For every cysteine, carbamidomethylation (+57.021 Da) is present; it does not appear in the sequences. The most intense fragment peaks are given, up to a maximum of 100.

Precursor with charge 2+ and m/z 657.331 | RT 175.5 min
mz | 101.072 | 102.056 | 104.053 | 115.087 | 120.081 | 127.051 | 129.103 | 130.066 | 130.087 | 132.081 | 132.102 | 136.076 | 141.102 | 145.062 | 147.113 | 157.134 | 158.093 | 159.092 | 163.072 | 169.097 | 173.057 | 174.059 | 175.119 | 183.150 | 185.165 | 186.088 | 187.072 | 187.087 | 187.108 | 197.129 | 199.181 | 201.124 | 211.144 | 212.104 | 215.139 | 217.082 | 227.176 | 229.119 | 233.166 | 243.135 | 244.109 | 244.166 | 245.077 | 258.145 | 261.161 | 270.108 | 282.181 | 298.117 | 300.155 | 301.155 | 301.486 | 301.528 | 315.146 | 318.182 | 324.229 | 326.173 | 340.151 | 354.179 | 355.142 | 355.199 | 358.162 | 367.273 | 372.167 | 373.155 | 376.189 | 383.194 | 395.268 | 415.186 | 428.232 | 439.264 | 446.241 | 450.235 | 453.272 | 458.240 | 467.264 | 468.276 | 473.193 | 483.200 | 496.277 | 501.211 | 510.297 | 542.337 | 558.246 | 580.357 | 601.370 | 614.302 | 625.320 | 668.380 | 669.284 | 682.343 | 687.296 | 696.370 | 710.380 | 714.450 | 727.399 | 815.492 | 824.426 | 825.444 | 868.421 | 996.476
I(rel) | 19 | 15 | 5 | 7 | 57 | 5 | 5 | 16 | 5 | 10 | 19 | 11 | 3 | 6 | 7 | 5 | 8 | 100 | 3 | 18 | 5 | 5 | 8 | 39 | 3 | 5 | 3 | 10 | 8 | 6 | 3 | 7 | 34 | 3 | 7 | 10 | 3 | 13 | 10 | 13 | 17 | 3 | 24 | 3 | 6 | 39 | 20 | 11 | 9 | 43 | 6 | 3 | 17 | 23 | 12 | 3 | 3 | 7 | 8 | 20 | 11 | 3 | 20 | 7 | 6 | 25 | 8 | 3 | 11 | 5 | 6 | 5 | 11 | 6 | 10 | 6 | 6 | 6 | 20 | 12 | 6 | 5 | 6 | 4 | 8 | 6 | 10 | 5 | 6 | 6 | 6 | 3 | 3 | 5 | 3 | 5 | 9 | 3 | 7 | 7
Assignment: GDPIIEGWQWL
Chance of being right: 99%
PTMs: none
Molecular formula: C63H88N14O17
Calculated mass: 1312.6452 Da
Matched intensity: 38%
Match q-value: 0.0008
From protein: Tubulin-specific chaperone D (TBCD, Q5ZI87)
Location: 699-709
Precursor neutral mass: 1312.647 Da
Cleavage: one end was not made by the enzyme
Fragment matches:
m/z 159.092: immonium W
m/z 270.108: b3
m/z 383.194: b4
m/z 318.182: y2
m/z 496.277: b5
m/z 372.167: int GWQ
m/z 355.199: a4
m/z 101.072: immonium Q
m/z 132.102: y1
m/z 102.056: immonium E
m/z 324.229: int PII
m/z 501.211: int EGWQ
m/z 453.272: int PIIE
m/z 428.232: y3-H2O
m/z 625.320: b6
m/z 300.155: int IEG
m/z 868.421: b8
m/z 996.476: b9
m/z 558.246: int GWQW
m/z 446.241: y3
m/z 145.062: a2
m/z 682.343: b7
m/z 173.057: b2
m/z 326.173: int DPI
m/z 696.370: int PIIEGW

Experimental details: The sample: organism: Gallus gallus; fraction: high-pH fraction 7. The protein sample was treated with trypsin for digestion. Spectra from Q Exactive, fragmentation method HCD.